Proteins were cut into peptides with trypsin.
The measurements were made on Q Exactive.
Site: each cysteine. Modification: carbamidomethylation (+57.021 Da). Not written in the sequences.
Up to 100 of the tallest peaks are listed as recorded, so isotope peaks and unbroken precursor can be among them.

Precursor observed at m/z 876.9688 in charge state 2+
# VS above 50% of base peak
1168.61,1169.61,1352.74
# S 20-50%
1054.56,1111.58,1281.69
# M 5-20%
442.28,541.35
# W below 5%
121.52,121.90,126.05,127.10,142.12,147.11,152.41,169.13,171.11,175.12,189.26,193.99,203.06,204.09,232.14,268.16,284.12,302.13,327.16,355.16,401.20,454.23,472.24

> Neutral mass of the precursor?
First m/z − 1.00728, then × 2: 1751.923 Da.

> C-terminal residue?
It is arginine (R).

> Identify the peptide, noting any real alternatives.
DSVVALGGPTWEVPLGR - firm

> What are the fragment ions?
y1 at 175.12, y2 at 232.14, y4 at 442.28, y5 at 541.35, y9 at 1054.56, y10 at 1111.58, y11 at 1168.61, y12 at 1281.69, y13 at 1352.74, b2 at 203.06, b3 at 302.13, b4 at 401.20, b5 at 472.24, b3-H2O at 284.12, b5-H2O at 454.23, internal VA at 171.11, internal PLG at 268.16, y11 isotope at 1169.61

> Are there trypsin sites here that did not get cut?
No missed sites.

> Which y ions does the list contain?
y1, y2, y4, y5, y9, y10, y11, y12 and y13.

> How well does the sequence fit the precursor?
Referenced to the computed m/z of 876.9676, the error is +1.4 ppm.